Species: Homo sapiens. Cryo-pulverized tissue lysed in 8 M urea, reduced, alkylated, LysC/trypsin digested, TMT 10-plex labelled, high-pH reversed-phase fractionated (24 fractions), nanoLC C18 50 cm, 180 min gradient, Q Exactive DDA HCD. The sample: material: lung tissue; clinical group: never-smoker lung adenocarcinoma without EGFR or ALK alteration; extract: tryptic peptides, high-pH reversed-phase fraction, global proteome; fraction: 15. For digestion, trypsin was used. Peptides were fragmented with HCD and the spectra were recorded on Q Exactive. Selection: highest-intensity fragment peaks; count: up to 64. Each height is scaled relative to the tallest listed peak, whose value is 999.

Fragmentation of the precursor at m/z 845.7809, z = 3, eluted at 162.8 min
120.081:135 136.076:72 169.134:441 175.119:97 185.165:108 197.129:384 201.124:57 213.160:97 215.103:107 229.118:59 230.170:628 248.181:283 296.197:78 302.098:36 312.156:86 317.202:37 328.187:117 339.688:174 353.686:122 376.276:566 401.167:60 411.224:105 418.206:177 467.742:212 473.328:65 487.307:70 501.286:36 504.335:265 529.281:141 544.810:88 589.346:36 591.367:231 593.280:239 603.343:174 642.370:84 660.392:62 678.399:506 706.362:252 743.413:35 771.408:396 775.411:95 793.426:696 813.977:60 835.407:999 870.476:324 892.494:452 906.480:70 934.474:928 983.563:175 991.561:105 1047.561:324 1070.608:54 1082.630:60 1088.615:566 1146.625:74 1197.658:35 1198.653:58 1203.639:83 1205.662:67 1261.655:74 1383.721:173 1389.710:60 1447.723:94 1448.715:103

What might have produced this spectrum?
(tmt)-SM(ox)EIEVLVDADPVVDSSQK(tmt)
Certainty: very strong, 99%
Runners-up: none in contention

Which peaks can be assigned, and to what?
y1 376.276
y2 504.335
y3 591.367
y4 678.399
y5 793.426
y6 892.494
y7 991.561
y8 1088.615
y8^2 544.810
y9 1203.639
y11 1389.710
b1 317.202
b3 593.280
b4 706.362
b5 835.407
b6 934.474
b7 1047.561
b8 1146.625
b9 1261.655
b11 1447.723
y2-17 487.307
y4-18 660.392
y5-18 775.411
y8-18 1070.608
y15-18^2 906.480
b3-64 529.281
b4-64 642.370
b5-64 771.408
b6-64 870.476
b7-64 983.563
b8-64 1082.630
b9-64 1197.658
b11-64 1383.721
int(PV-28) 169.134
int(VL-28) 185.165
int(PV) 197.129
int(EV-28) 201.124
int(VL) 213.160
int(VD) 215.103
int(EV) 229.118
int(PVV) 296.197
int(DAD) 302.098
int(DPV) 312.156
int(LVD) 328.187
int(VDAD) 401.167
int(DPVV) 411.224
tag ion 230.170
b11 iso1 1448.715

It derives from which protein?
Cytosolic acyl coenzyme A thioester hydrolase (ACOT7, O00154), residues 303 to 321.

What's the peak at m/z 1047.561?
Assignment for m/z 1047.561: b7, i.e. the first 7 residues (SMEIEVL), charge 1+.

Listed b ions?
b1, b3, b4, b5, b6, b7, b8, b9 and b11.